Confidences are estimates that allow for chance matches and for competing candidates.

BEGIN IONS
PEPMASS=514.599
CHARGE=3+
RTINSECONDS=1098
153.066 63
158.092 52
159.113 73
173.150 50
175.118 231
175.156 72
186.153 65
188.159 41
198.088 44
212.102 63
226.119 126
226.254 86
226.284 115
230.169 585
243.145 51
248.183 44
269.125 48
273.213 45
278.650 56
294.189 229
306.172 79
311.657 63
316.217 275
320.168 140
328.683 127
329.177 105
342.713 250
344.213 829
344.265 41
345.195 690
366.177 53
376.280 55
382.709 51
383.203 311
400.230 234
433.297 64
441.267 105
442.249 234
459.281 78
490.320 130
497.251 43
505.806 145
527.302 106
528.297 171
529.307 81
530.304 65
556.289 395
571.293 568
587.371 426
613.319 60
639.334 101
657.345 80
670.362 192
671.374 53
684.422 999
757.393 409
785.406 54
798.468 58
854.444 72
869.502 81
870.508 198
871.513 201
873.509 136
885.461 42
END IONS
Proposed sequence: (tmt)-DPNTQSVGNPQR, probability 0.99
Elemental formula: C60[13C]4H105N20[15N]O23; Cleavages seen: 9 of 11; From protein: GTPase Era, mitochondrial (ERAL1, O75616); Position in protein: 285-296; Species: Homo sapiens; Residues whose order the peaks leave open: G8-N9, P10-Q11
Fragment assignments: 158.09 [y(1)-NH3] | 175.12 [y(1)] | 230.17 [intact tag] | 269.13 [int. GNP] | 345.20 [b(1)] | 383.20 [y(3)-NH3] | 400.23 [y(3)] | 442.25 [b(2)] | 497.25 [y(4)-NH3] | 528.30 [a(3)] | 556.29 [b(3)] | 571.29 [y(5)] | 639.33 [b(4)-H2O] | 657.35 [b(4)] | 670.36 [y(6)] | 757.39 [y(7)] | 785.41 [b(5)] | 885.46 [y(8)]

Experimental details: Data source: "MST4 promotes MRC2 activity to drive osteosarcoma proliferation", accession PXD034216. The origin of the sample is Homo sapiens. Recorded for this sample: strain: SaOS-2; material: osteosarcoma cells; tmt mix: MST4 overexpression and empty vector control, three replicates each. Enzyme: trypsin. Setup: Orbitrap Fusion, HCD.